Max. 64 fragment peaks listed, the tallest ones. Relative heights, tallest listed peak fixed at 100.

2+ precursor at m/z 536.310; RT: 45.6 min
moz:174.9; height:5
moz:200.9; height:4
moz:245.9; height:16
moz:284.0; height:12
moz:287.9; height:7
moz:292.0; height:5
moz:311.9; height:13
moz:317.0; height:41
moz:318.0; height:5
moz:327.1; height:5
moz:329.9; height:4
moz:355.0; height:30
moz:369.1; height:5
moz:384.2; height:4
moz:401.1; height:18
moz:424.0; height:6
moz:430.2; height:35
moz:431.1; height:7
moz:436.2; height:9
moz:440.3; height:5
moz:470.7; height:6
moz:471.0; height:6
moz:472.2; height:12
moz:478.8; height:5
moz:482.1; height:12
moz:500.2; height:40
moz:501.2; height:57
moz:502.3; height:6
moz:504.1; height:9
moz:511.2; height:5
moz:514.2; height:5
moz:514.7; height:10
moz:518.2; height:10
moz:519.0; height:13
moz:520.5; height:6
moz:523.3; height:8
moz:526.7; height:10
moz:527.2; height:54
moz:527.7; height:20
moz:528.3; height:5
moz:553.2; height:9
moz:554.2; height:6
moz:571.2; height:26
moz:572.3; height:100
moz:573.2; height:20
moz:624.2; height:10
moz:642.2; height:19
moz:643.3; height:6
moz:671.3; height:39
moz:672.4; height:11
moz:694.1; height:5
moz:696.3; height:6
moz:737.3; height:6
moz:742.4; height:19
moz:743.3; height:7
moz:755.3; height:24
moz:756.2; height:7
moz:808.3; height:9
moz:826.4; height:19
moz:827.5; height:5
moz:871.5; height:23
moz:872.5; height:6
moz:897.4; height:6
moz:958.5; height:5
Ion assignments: y1 = 174.9; b2 = 200.9; y2 = 245.9; y3 = 317.0; b4 = 401.1; y4 = 430.2; y4 isotope = 431.1; y9++ = 436.2; a5 = 472.2; b5-H2O = 482.1; b5 = 500.2; y5 = 501.2; y5 isotope = 502.3; parent-H2O++ = 527.2; b6-H2O = 553.2; b6 = 571.2; y6 = 572.3; y6 isotope = 573.2; b7-H2O = 624.2; b7 = 642.2; b7 isotope = 643.3; y7 = 671.3; y7 isotope = 672.4; b8-H2O = 737.3; y8 = 742.4; y8 isotope = 743.3; b8 = 755.3; b8 isotope = 756.2; b9-H2O = 808.3; b9 = 826.4; b9 isotope = 827.5; y9 = 871.5; y9 isotope = 872.5; b10 = 897.4; y10 = 958.5
Rank 1: LSEAVAALAAR
Confidence: 0.99
Modifications: none
Chemical formula: C46H82N14O15
Calculated mass: 1070.6084 Da
Explained intensity: 75%
Cleavages seen: 10 of 10
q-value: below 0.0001
Source protein: Urease accessory protein UreD (ureD, A0A7Y2W7V9)
Position in protein: 183-193
Neutral mass: 1070.605 Da

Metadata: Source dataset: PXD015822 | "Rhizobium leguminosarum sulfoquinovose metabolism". The sample was obtained from Rhizobium cf. leguminosarum. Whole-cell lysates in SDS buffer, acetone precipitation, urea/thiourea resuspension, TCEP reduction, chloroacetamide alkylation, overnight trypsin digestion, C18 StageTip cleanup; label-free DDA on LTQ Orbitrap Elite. Sample details: material: whole cell lysate; treatment: sulfoquinovose. The peptides come from proteins digested with trypsin. Instrument: LTQ Orbitrap Elite, CID. MS2 resolution: low (0.5 m/z tolerance).